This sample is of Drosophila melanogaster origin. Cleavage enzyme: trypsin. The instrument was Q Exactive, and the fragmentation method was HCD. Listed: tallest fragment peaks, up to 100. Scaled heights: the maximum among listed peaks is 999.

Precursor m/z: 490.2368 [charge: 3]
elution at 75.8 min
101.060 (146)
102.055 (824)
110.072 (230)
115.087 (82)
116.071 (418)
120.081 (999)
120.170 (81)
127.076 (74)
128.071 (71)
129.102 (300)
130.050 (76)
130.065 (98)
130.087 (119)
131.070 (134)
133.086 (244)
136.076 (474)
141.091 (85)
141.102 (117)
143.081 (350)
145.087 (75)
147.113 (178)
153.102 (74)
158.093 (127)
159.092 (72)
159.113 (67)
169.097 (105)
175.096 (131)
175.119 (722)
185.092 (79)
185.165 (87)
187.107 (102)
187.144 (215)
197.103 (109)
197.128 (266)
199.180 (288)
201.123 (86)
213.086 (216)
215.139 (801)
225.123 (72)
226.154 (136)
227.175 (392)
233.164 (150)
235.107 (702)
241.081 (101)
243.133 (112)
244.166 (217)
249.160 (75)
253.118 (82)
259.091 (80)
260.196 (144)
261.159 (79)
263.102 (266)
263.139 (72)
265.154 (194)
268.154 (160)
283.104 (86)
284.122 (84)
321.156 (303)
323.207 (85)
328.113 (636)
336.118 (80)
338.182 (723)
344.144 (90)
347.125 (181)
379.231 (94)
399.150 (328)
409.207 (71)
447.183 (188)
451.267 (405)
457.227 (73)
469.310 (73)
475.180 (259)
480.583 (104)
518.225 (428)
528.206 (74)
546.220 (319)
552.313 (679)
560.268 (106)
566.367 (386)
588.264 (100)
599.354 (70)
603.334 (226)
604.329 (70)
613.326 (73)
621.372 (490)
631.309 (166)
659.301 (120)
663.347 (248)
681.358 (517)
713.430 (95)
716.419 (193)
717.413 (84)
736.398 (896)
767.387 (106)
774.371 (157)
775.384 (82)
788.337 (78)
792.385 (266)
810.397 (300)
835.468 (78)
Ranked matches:
* APDDFIEETLYR | very high
Modifications: none
Molecular formula: C66H97N15O23
Monoisotopic mass: 1467.6882 Da
Precursor mass error: +0.3 ppm
Bonds covered: 10 of 11
Organism: Drosophila melanogaster
Precursor neutral mass: 1467.689 Da
Fragment assignments: {"175.119": "y1", "338.182": "y2", "451.267": "y3", "552.313": "y4", "681.358": "y5", "810.397": "y6", "169.097": "b2", "284.122": "b3", "399.150": "b4", "546.220": "b5", "659.301": "b6", "788.337": "b7", "158.093": "y1-NH3", "321.156": "y2-NH3", "663.347": "y5-H2O", "792.385": "y6-H2O", "528.206": "b5-H2O", "141.102": "a2", "518.225": "a5", "631.309": "a6", "328.113": "int PDD", "475.180": "int PDDF", "588.264": "int PDDFI", "102.055": "Imm-E", "120.081": "Imm-F", "136.076": "Imm-Y"}